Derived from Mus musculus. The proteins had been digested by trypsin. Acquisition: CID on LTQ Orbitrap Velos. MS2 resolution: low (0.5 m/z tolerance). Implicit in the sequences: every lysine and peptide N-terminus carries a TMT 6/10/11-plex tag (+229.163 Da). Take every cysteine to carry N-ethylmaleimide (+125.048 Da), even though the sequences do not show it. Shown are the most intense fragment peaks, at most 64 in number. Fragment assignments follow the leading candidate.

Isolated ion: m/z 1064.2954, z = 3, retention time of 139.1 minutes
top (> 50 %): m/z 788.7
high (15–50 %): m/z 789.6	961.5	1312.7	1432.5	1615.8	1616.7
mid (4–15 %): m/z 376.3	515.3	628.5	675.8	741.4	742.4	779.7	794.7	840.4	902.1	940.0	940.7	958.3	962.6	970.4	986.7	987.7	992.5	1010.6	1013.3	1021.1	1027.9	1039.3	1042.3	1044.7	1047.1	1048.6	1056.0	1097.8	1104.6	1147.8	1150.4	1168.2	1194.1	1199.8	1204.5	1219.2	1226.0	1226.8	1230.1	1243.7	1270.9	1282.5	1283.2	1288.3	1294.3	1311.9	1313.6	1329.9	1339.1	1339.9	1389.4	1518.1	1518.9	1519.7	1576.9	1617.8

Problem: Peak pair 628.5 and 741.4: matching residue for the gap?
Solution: A difference of 112.9 is observed; it matches leucine or isoleucine (L/I), residue mass 113.1.

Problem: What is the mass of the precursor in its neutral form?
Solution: Neutral mass = 3 × (m/z − 1.00728) = 3189.864 Da.

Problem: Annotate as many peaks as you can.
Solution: y1 +K at 376.3, y7 at 992.5, y10 2+ +PEK at 788.7, y13 2+ +TSD at 940.0, y15 2+ +TD at 1048.6, y18 2+ +VQQ at 1226.0, y19 2+ +I at 1282.5, b3 +VSV at 515.3, b4 +L at 628.5, b5 +I at 741.4, b6 +V at 840.4, b10 at 1312.7, b13 +TSD at 1615.8, y15-H2O 2+ at 1039.3, y20-H2O 2+ at 1329.9, b10 13C at 1313.6

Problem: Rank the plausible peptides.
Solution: VSVLIVQQTDTSDPEKVVSAFLK
ID confidence: 0.99
Could also be: -

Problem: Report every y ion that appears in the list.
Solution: y1, y7, y10, y13, y15, y18 and y19.

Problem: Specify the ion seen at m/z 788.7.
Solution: That's y10 2+ at m/z 788.7, in other words the last 10 residues (PEKVVSAFLK), charge 2+.